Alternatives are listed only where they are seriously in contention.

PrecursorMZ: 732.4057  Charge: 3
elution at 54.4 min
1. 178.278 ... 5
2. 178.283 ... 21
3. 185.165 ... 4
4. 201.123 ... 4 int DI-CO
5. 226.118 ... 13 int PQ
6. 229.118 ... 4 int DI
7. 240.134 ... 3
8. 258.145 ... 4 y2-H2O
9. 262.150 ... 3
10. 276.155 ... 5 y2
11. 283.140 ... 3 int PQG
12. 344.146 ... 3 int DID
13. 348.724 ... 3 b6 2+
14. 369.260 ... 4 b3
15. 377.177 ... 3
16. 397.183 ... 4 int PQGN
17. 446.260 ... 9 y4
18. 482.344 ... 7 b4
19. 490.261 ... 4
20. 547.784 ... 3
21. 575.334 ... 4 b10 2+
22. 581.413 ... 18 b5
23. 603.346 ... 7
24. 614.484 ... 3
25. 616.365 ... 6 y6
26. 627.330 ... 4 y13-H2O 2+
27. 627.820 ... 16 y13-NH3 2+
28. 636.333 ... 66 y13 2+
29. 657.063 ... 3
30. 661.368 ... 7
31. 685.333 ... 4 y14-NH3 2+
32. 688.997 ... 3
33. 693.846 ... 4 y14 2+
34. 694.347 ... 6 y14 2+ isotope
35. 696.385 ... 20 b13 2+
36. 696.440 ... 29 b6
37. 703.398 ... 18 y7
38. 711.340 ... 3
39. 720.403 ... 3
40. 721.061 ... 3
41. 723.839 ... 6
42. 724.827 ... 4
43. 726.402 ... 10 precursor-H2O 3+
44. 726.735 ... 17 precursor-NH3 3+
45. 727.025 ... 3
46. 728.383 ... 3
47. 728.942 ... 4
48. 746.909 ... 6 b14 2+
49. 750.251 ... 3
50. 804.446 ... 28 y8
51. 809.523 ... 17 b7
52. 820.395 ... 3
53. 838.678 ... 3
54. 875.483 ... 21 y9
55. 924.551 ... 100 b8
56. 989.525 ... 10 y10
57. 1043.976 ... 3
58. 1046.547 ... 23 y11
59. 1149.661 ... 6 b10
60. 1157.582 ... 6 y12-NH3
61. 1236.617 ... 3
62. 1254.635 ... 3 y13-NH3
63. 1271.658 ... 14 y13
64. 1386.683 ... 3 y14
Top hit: RVLLVDIDPQGNATSGLGIEK
Chance of being right: 99%
Modified residues: none
Molecular formula: C95H163N27O32
Calculated mass: 2194.1957 Da
Intensity explained: 82%
Protein: Sporulation initiation inhibitor protein Soj (soj, P37522)
Residues: 33-53
Species: Bacillus subtilis
Precursor neutral mass: 2194.195 Da
Residues the ladder does not order: R1-L3, P9-Q10, G16-L17, G18-I19, E20-K21

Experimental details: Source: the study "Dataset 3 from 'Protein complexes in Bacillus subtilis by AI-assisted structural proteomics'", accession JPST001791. Sample species: Bacillus subtilis subsp. subtilis str. 168. Recorded for this sample: strain: 168; material: cells, soluble proteome; treatment: in-cell crosslinking with DSSO; extract: crosslinked peptides enriched by cation exchange and size exclusion chromatography. The proteins were cleaved with trypsin. Which instrument? Orbitrap Fusion Lumos.